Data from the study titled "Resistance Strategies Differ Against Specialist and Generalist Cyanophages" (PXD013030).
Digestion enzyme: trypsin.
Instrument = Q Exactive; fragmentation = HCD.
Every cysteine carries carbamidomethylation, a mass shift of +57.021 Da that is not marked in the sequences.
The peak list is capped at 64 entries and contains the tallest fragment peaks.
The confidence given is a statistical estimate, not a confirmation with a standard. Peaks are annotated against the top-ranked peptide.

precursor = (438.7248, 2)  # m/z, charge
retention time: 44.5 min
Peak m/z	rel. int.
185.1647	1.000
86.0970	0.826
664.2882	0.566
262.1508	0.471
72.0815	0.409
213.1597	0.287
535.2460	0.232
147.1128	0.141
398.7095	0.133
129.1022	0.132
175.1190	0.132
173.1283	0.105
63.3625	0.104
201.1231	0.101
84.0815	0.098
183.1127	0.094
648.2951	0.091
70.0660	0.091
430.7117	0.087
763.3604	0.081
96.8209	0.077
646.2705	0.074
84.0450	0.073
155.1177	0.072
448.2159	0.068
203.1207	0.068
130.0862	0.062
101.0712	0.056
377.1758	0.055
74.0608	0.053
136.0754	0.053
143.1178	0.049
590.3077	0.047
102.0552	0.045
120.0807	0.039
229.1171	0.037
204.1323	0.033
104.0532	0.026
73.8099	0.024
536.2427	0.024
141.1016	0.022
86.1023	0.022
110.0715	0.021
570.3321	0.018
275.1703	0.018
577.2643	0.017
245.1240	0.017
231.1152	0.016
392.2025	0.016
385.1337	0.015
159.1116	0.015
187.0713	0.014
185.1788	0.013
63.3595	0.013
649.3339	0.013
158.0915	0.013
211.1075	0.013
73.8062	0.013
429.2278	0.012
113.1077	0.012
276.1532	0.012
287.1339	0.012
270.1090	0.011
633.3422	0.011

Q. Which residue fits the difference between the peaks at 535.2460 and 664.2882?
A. The observed gap, 129.0422, agrees with the residue mass of glutamate (E), 129.0426.

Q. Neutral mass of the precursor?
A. A neutral mass of 875.435 Da follows from (m/z − 1.00728) × 2.

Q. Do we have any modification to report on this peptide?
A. No modification to report.

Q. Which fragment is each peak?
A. 72.0815 imm(V), 84.0450 imm(E-H2O), 86.0970 imm(L/I), 102.0552 imm(E), 158.0915 y1-NH3, 175.1190 y1, 185.1647 a2, 187.0713 int. AD, 201.1231 int. VE-CO, 211.1075 int. VE-H2O, 213.1597 b2, 229.1171 int. VE, 245.1240 y2-NH3, 262.1508 y2, 377.1758 y3, 448.2159 y4, 535.2460 y5, 664.2882 y6, 763.3604 y7

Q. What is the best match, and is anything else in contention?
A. LVESADSR 99%

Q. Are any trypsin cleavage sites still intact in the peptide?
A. Missed sites: 0.

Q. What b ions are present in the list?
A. b2.